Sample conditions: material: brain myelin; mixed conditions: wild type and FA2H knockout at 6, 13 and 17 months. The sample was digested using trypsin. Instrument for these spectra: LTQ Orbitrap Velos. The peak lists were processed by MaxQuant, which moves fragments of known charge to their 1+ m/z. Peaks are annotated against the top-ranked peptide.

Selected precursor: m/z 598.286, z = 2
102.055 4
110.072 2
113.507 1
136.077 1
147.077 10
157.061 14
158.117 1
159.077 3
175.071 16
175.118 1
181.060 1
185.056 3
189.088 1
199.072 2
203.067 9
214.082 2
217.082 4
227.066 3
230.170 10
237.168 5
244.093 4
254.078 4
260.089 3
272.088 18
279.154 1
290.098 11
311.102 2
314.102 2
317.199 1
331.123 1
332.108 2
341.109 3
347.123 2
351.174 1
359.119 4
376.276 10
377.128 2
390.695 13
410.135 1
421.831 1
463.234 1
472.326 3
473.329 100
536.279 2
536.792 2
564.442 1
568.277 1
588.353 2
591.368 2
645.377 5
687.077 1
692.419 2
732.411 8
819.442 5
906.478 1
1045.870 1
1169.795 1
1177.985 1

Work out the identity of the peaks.
376.276: y_1 | 473.329: y_2 | 588.353: y_3 | 645.377: y_4 | 732.411: y_5 | 819.442: y_6 | 906.478: y_7 | 175.071: b_2 | 290.098: b_3 | 377.128: b_4 | 157.061: b_2-H2O | 272.088: b_3-H2O | 359.119: b_4-H2O | 147.077: a_2 | 185.056: int. SD-H2O | 203.067: int. SD | 260.089: int. SGD | 347.123: int. SSGD | 230.170: whole tag

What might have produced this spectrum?
1) SSDSSSGDPK[TMT6plex] - almost certain, 99%

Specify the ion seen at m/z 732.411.
The signal at m/z 732.411 is annotated y_5: the last 5 residues (SGDPK), charge 1+.